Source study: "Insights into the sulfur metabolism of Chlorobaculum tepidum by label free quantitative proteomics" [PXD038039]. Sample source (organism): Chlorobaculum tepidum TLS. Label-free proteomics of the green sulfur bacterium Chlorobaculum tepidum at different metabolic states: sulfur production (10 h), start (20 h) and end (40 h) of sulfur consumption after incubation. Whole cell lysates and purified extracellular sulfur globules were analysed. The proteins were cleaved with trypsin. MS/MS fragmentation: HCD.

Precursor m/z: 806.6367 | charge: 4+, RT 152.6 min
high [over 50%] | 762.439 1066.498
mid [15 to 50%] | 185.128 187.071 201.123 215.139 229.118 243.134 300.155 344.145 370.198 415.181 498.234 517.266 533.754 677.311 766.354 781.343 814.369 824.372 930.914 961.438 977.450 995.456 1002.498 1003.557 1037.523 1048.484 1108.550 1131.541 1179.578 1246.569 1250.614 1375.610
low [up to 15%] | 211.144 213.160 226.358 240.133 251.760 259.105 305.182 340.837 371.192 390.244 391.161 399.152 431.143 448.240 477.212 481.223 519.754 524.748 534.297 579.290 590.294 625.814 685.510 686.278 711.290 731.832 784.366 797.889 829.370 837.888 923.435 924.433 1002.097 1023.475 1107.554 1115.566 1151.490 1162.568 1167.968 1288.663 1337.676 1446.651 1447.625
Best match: ELIGHM(+15.99)SPGGALAIADLDAEDGLFHNDATEK
Confidence in the match: 0.99
Mods: oxidation on M6; Theoretical neutral mass: 3222.5139 Da; Error: +1.2 ppm; Explained intensity: 62%; Bonds covered: 17 of 30; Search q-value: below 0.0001; Protein: Methyltransferase, putative (CT0890, Q8KE04); Organism: Chlorobaculum tepidum; Measured neutral mass: 3222.518 Da; Stretches of unproven order: E1-L2, I3-S7, P8-G10, A15-D16, G22-L23, N26-D27, A28-K31
Matched peaks: 185.128 internal-AL, 187.071 internal-AD, 201.123 internal-DL-28, 215.139 a2, 229.118 internal-DL, 243.134 b2, 300.155 internal-IAD, 344.145 internal-DLD, 371.192 internal-AIAD, 415.181 internal-ADLD, 431.143 internal-DAED, 448.240 y4, 481.223 y8(2+), 498.234 b10(2+), 524.748 b11-18(2+), 533.754 b11(2+), 590.294 b12(2+), 625.814 b13(2+), 677.311 y6, 766.354 b7-18, 781.343 y14(2+), 784.366 b7, 814.369 y7, 829.370 y15-17(2+), 837.888 y15(2+), 930.914 y17(2+), 961.438 y8, 977.450 b10-18, 995.456 b10, 1002.498 b11-64, 1048.484 b11-18, 1066.498 b11, 1131.541 y10, 1179.578 b12, 1246.569 y11, 1250.614 b13, 1375.610 y12, 1446.651 y13